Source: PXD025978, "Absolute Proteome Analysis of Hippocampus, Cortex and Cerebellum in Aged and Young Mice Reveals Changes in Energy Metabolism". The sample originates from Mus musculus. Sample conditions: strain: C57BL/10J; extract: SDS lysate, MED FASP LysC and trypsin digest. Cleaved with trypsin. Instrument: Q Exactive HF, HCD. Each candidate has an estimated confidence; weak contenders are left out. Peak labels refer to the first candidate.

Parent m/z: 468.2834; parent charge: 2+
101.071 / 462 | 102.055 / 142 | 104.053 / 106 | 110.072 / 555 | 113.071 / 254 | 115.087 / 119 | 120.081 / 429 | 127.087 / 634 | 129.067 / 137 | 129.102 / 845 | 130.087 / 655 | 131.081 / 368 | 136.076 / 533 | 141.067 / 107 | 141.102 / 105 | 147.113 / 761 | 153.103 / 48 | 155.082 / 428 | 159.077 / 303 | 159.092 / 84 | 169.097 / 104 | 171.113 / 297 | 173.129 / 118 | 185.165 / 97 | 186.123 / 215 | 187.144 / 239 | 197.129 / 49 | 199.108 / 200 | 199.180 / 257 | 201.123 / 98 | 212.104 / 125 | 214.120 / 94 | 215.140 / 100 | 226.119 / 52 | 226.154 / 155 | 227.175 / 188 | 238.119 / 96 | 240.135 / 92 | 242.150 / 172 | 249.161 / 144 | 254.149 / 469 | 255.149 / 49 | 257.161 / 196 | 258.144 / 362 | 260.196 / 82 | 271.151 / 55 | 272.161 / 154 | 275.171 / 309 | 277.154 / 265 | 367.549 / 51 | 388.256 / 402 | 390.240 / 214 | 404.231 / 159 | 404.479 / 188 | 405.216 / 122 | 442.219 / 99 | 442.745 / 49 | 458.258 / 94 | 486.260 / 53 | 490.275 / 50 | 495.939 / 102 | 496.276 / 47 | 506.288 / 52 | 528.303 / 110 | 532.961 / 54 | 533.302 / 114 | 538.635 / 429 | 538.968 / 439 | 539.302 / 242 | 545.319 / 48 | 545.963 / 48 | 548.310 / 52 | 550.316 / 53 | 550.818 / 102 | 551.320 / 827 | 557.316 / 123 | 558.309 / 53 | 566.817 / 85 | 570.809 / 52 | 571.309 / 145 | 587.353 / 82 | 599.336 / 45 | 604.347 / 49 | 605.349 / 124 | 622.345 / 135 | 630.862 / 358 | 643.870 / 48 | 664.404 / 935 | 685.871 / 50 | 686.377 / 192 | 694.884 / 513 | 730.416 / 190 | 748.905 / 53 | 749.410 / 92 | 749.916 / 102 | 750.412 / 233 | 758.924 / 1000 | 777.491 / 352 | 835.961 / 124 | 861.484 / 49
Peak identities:
147.113  y1 +K
275.171  y2 +Q
388.256  y3 +L
551.320  y4 +Y
664.404  y5 +L
777.491  y6 +I
159.077  b2 +GT
272.161  b3 +I
548.310  b5 +LY
129.102  y1-H2O
130.087  y1-NH3
257.161  y2-H2O
258.144  y2-NH3
141.067  b2-H2O
254.149  b3-H2O
131.081  a2
390.240  int. ILY
405.216  int. YLQ
101.071  Q immonium
136.076  Y immonium
Proposed sequence: GTILYLQK (very strong)
Molecular formula: C44H74N10O12 | Monoisotopic mass: 934.5488 Da | Precursor mass error: +3.7 ppm | Backbone bonds with an ion: 6 of 7 | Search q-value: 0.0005 | Protein match: PH and SEC7 domain-containing protein 2 (Psd2, Q6P1I6) | Residues: 545-552 | Neutral mass: 934.552 Da